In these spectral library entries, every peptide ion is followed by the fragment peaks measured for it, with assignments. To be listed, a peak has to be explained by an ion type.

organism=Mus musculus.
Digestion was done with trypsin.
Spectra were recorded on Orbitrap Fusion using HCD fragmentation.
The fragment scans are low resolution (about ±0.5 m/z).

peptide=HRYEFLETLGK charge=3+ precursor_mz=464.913
-----
1. {129.25, 100} (y1-H2O)
2. {136.19, 33} (imm Y)
3. {147.22, 55} (y1)
4. {186.22, 32} (y2-H2O)
5. {204.24, 74} (y2)
6. {293.88, 78} (b4 2+)
7. {317.29, 25} (y3)
8. {367.37, 69} (b5 2+)
9. {418.33, 36} (y4)
10. {423.71, 31} (b6 2+)
11. {488.30, 39} (b7 2+)
12. {547.39, 40} (y5)
13. {586.34, 47} (b4)
14. {628.57, 16} (y10 2+)
15. {660.49, 18} (y6)
16. {733.38, 65} (b5)
17. {734.38, 33} (b5 isotope)
18. {846.48, 21} (b6)
19. {975.48, 20} (b7)
20. {976.51, 15} (b7 isotope)
21. {1058.55, 16} (b8-H2O)
-----
Match probability: 99%

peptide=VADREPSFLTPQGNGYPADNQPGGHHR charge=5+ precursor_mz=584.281
-----
1. {136.13, 62} (imm Y)
2. {175.11, 16} (y1)
3. {312.21, 12} (y2)
4. {509.25, 17} (y9 2+)
5. {544.98, 17} (y10 2+)
6. {593.49, 100} (y11 2+)
7. {651.41, 9} (b6-NH3)
8. {660.39, 69} (y6)
9. {661.39, 29} (y6 isotope)
10. {776.57, 9} (b15-H2O 2+)
11. {785.62, 9} (b15 2+)
12. {788.49, 8} (y7)
13. {902.48, 36} (y8 or b8)
14. {1015.54, 15} (b9)
15. {1016.56, 9} (b9 isotope)
16. {1017.53, 12} (y9)
17. {1088.59, 9} (y10)
18. {1098.56, 9} (b10-H2O)
19. {1116.58, 23} (b10)
20. {1117.60, 16} (b10 isotope)
-----
Match probability: 99%

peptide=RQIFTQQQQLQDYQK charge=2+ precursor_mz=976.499
-----
1. {129.10, 54} (a1 or y1-H2O)
2. {147.17, 30} (y1)
3. {258.17, 37} (y2-NH3)
4. {275.15, 29} (y2)
5. {398.22, 24} (b3)
6. {438.24, 44} (y3)
7. {545.33, 26} (b4)
8. {553.32, 47} (y4)
9. {646.46, 25} (b5)
10. {681.50, 48} (y5)
11. {757.96, 42} (b12 2+)
12. {774.37, 50} (b6)
13. {967.29, 70} (precursor-H2O 2+)
14. {1030.62, 34} (b8)
15. {1050.66, 57} (y8)
16. {1051.69, 37} (y8 isotope)
17. {1158.61, 100} (b9)
18. {1159.42, 71} (b9 isotope)
19. {1271.82, 39} (b10)
20. {1272.70, 26} (b10 isotope)
21. {1399.74, 29} (b11)
-----
Match probability: 99%

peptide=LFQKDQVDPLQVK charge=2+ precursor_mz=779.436
-----
1. {129.19, 60} (y1-H2O)
2. {147.20, 20} (y1)
3. {233.18, 26} (a2)
4. {246.15, 36} (y2)
5. {261.18, 18} (b2)
6. {389.26, 17} (b3)
7. {584.45, 100} (y5)
8. {585.43, 42} (y5 isotope)
9. {632.41, 21} (b5)
10. {649.47, 22} (y11 2+)
11. {699.38, 23} (y6)
12. {770.27, 26} (precursor-H2O 2+)
13. {859.66, 22} (b7)
14. {974.52, 40} (b8)
15. {1041.59, 43} (y9)
16. {1042.66, 19} (y9 isotope)
17. {1169.66, 21} (y10)
-----
Match probability: 99%